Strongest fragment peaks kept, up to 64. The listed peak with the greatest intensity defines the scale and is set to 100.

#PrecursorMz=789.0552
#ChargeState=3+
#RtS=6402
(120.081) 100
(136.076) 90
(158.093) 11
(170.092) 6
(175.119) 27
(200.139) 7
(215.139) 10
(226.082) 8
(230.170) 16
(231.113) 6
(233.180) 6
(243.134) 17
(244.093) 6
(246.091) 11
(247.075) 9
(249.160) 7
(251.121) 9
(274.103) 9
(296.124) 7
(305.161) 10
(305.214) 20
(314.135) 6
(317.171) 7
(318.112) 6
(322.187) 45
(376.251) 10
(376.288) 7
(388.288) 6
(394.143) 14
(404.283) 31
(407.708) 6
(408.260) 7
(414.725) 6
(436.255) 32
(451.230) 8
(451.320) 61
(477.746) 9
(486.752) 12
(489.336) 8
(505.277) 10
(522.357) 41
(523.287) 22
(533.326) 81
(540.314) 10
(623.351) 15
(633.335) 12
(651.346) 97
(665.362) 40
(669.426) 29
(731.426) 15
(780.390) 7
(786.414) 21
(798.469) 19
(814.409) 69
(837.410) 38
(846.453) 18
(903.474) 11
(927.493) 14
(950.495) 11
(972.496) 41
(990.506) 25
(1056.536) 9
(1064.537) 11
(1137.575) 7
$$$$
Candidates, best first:
  (tmtpro)-MSQYLENMNIGDTIEFR (confident)
Formula: C96[13C]7H162N24[15N]2O33S2
Mass error: +1.0 ppm
Share of listed intensity explained: 58%
Backbone bonds with an ion: 14 of 16
Source protein: NADH-cytochrome b5 reductase 3 (Cyb5r3, P20070)
Organism: Rattus norvegicus
Precursor neutral mass: 2364.144 Da
Residues the ladder does not order: N7-M8, T13-I14
Identified fragments:
175.119: y1 +R
322.187: y2 +F
451.230: y3 +E
665.362: y5 +TI
780.390: y6 +D
837.410: y7 +G
950.495: y8 +I
1064.537: y9 +N
436.255: b1 +(tmtpro)-M
523.287: b2 +S
651.346: b3 +Q
814.409: b4 +Y
927.493: b5 +L
1056.536: b6 +E
158.093: y1-NH3
305.161: y2-NH3
505.277: b2-H2O
633.335: b3-H2O
408.260: a1
623.351: a3
786.414: a4
215.139: int. TI
226.082: int. EN-H2O
243.134: int. LE
244.093: int. EN
246.091: int. NM
274.103: int. GDT
120.081: imm(F)
136.076: imm(Y)
305.214: tag ion
Likely also present: (tmtpro)-VEPTDGSFMDAIEFAK(tmtpro)/3 at m/z 789.08, with y1 451.320, y2 522.357, b2 533.326, y3 669.426, b4 731.426, y4 798.469, b5 846.453, b6 903.474, b7 990.506, b8 1137.575

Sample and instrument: Sample from Rattus norvegicus. Experimental condition: strain: Wistar (RjHan:WI), male; material: liver; fraction: 2. Peptides were generated by digestion with trypsin. The peptide ions were fragmented by HCD; the mass spectrometer was Q Exactive HF.